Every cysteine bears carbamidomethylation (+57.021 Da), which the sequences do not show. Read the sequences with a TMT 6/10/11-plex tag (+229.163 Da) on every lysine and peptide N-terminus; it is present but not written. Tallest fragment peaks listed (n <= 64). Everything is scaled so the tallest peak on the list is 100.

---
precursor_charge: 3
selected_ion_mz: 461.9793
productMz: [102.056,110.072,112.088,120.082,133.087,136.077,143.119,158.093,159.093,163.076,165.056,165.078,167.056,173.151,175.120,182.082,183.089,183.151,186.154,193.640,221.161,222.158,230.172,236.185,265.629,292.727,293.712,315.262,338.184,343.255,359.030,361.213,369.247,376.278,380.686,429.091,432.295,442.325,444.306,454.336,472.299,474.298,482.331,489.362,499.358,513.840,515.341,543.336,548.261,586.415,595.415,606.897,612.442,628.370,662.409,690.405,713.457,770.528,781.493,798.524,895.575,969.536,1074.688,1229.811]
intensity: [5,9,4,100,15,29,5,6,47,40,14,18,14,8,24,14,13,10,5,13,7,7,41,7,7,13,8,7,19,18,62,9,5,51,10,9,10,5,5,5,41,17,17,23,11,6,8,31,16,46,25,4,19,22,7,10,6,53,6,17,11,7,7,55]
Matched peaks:
376.28  y1 +K
489.36  y2 +I
586.42  y3 +P
293.71  y3^2
193.64  b1^2 +R
499.36  b2 +L
612.44  b3 +L
798.52  b4 +W
895.58  b5 +P
482.33  b2-17
595.42  b3-17
781.49  b4-17
770.53  a4
112.09  imm. R-17
159.09  imm. W
230.17  tag ion
Leading candidate: RLLWPIK
Confidence: 99%
Mods: only the fixed ones
Monoisotopic mass: 1382.9168 Da
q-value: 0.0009
From protein: Catalase-peroxidase (katG, Q0K815)
Residues: 130-136
Stretches of unproven order: none

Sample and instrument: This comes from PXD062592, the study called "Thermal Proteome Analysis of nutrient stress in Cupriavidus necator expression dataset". This sample is of Cupriavidus necator H16 origin. Sample details: strain: H16; material: cells. Peptides were generated by digestion with trypsin. Mass spectrometer used: Q Exactive. Where isotope peaks gave a fragment's charge, it was converted to its singly charged m/z.